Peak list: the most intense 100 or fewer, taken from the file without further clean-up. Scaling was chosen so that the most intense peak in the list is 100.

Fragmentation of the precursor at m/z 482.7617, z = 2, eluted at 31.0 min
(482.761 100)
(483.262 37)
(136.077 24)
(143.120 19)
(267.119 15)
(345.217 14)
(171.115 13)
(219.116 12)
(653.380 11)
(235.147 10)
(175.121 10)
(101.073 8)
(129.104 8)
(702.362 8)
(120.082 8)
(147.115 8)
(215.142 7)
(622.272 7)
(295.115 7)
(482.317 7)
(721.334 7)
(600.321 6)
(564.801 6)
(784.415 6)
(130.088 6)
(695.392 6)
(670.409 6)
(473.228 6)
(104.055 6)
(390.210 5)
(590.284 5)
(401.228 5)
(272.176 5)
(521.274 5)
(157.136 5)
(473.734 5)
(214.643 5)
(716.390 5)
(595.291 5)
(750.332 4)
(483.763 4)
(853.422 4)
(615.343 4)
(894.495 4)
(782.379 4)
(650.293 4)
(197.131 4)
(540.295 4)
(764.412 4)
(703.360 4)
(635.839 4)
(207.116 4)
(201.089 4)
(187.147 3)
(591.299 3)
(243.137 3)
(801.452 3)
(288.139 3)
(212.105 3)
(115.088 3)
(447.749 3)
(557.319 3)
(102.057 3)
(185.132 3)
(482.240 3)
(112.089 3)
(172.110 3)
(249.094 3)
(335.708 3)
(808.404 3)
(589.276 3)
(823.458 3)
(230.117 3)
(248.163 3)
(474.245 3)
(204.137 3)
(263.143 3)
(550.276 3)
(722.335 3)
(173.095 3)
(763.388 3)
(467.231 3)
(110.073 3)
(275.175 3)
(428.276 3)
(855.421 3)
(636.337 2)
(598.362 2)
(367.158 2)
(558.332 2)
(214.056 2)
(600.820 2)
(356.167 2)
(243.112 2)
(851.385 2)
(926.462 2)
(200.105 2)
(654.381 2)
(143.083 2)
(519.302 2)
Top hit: YMLERPR (prob. 0.99)
Matched intensity: 41%
Cleavages seen: 6 of 6
Neutral mass: 963.509 Da
Order not shown by the fragments: none
Ion assignments: Imm-E (102.06), Imm-M (104.06), Imm-R-NH3 (112.09), Imm-Y (136.08), y1+ (175.12), a2+ (267.12), y2+ (272.18), b2+ (295.12), y5++ (335.71), y6++ (401.23), y3+ (428.28), p-NH3++ (474.25), p++ (482.76), p++ isotope (483.26), p++ 2nd isotope (483.76), y4-NH3+ (540.30), y4+ (557.32), y5-NH3+ (653.38), y5-NH3+ isotope (654.38), y5+ (670.41), y6+ (801.45)

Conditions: The sample was digested using trypsin. Peptides were fragmented with HCD and the spectra were recorded on Q Exactive HF-X.